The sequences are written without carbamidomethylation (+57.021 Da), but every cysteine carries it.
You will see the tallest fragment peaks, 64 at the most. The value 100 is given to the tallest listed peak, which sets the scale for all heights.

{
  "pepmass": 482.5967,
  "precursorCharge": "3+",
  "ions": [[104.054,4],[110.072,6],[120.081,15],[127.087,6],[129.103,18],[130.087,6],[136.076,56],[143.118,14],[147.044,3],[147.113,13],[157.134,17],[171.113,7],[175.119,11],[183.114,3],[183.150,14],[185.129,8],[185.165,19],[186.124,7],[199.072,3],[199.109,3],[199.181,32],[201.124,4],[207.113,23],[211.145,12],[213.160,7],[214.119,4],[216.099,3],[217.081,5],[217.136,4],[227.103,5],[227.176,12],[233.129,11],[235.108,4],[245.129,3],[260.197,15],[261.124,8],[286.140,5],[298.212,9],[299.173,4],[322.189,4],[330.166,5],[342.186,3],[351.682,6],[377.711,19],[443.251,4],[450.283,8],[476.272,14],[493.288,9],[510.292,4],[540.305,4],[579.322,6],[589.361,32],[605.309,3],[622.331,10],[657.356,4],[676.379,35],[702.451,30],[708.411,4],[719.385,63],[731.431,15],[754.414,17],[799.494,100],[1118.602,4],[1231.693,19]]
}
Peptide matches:
- IIAVDTNPEK(+43.01)FR, probability 90%
Calculated mass: 1444.7674 Da | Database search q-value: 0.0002
Peak identities: y1 +R 175.119; y2 +F 322.189; y3 +K(+43.01) 493.288; y4 +E 622.331; y5 +P 719.385; b2 +II 227.176; b3 +A 298.212; y4-NH3 605.309; y5-NH3^2 351.682; a2 199.181; int. AVD 286.140; immonium F 120.081

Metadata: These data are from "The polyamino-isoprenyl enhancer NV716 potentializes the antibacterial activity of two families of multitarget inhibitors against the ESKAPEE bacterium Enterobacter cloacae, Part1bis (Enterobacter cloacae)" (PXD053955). This one is from Enterobacter cloacae. Sample conditions: strain: ATCC 23355; material: cell lysate; extract: streptavidin enrichment of click-labelled proteins. Proteolysis was carried out with trypsin. Mass spectrometer: Q Exactive Plus. These are deconvoluted peaks, so an ion of higher charge, the precursor included, can appear at its 1+ m/z.